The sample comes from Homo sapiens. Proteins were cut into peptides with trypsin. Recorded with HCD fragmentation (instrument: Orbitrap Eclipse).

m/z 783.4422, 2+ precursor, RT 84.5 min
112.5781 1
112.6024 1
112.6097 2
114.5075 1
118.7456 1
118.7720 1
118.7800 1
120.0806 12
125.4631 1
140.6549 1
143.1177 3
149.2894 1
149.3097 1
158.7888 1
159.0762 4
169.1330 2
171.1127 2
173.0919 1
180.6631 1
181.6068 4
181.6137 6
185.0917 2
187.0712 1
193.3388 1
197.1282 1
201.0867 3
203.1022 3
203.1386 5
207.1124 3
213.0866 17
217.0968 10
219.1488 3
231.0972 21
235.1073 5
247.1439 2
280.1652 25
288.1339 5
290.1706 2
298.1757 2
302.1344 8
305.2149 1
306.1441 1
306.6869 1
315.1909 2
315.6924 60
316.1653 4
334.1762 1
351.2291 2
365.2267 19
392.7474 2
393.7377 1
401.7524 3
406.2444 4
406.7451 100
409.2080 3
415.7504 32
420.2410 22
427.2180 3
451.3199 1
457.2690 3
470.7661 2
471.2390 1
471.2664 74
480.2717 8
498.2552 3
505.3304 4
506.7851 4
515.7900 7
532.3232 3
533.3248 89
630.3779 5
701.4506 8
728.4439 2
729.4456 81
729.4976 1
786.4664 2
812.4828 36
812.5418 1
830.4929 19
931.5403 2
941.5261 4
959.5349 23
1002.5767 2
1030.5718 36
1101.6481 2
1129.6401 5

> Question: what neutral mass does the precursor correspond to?
1564.870 Da, calculated as (m/z − 1.00728) × 2.

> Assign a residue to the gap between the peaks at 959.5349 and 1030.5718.
For a gap of 71.0369, the match is alanine (A), with residue mass 71.0371.

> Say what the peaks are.
120.0806 is Imm-F, 143.1177 is internal-AV-CO, 159.0762 is internal-SA, 169.1330 is internal-PV-CO, 171.1127 is internal-AV, 173.0919 is internal-EA-CO, 197.1282 is internal-PV, 201.0867 is internal-EA, 203.1022 is internal-TE-CO, 203.1386 is y2+, 207.1124 is internal-FS-CO, 213.0866 is internal-TE-H2O, 217.0968 is internal-FS-H2O, 219.1488 is internal-VF-CO, 231.0972 is internal-TE, 235.1073 is internal-FS, 247.1439 is internal-VF, 280.1652 is internal-PVT-H2O, 288.1339 is internal-FSA-H2O, 290.1706 is y3+, 298.1757 is internal-PVT, 302.1344 is internal-TEA, 305.2149 is tag ion, 306.1441 is internal-FSA, 316.1653 is internal-VFS-H2O, 334.1762 is internal-VFS, 420.2410 is b1+, 427.2180 is internal-PVTE, 498.2552 is internal-PVTEA, 505.3304 is a2+, 533.3248 is b2+, 630.3779 is b3+, 701.4506 is a4+, 729.4456 is b4+, 812.4828 is b5-H2O+, 830.4929 is b5+, 931.5403 is a6+, 941.5261 is b6-H2O+, 959.5349 is b6+, 1002.5767 is a7+, 1030.5718 is b7+, 1101.6481 is a8+, 1129.6401 is b8+

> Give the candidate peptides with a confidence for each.
[TMTpro]-DLPVTEAVFSAL
Match confidence: 99%

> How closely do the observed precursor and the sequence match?
The calculated m/z comes out at 783.4409, for an error of +1.6 ppm.